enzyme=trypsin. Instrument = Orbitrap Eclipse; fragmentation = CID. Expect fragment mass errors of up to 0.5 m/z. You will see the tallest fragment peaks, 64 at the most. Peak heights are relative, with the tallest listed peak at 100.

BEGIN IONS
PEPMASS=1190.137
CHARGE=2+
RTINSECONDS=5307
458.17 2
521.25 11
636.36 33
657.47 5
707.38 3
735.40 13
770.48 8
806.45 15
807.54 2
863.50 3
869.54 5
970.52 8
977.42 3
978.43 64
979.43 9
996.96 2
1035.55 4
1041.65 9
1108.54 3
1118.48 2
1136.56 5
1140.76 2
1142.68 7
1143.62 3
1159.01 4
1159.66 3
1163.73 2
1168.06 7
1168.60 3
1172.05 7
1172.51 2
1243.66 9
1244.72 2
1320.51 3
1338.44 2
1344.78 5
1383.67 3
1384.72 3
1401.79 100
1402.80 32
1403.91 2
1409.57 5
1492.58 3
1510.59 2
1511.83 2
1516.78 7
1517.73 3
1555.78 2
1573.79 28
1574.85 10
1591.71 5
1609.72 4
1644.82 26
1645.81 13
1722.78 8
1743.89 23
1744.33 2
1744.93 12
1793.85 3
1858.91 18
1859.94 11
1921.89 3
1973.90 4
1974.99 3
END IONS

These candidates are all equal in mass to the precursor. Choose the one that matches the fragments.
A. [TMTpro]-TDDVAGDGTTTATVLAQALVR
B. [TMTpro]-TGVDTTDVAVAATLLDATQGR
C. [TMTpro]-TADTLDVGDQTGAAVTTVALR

Candidate A. The b and y ions that match come to 31 for A, 1 for B and 6 for C.

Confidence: 99%
Identified fragments:
* 458.17 = y4+
* 657.47 = y6+
* 770.48 = y7+
* 869.54 = y8+
* 970.52 = y9+
* 1041.65 = y10+
* 1142.68 = y11+
* 1243.66 = y12+
* 1344.78 = y13+
* 1401.79 = y14+
* 1516.78 = y15+
* 1573.79 = y16+
* 1644.82 = y17+
* 1743.89 = y18+
* 1858.91 = y19+
* 1973.90 = y20+
* 521.25 = b2+
* 636.36 = b3+
* 735.40 = b4+
* 806.45 = b5+
* 863.50 = b6+
* 978.43 = b7+
* 1035.55 = b8+
* 1136.56 = b9+
* 1409.57 = b12+
* 1510.59 = b13+
* 1609.72 = b14+
* 1722.78 = b15+
* 1793.85 = b16+
* 1921.89 = b17+
* 1383.67 = y14-H2O+
* 1555.78 = y16-H2O+
* 1118.48 = b9-H2O+
* 1320.51 = b11-H2O+
* 1492.58 = b13-H2O+
* 1591.71 = b14-H2O+
* 707.38 = a4+
* 1108.54 = a9+
* 807.54 = b5+ iso1
* 979.43 = b7+ iso1
* 1143.62 = y11+ iso1
* 1244.72 = y12+ iso1
* 1402.80 = y14+ iso1
* 1517.73 = y15+ iso1
* 1574.85 = y16+ iso1
* 1645.81 = y17+ iso1
* 1859.94 = y19+ iso1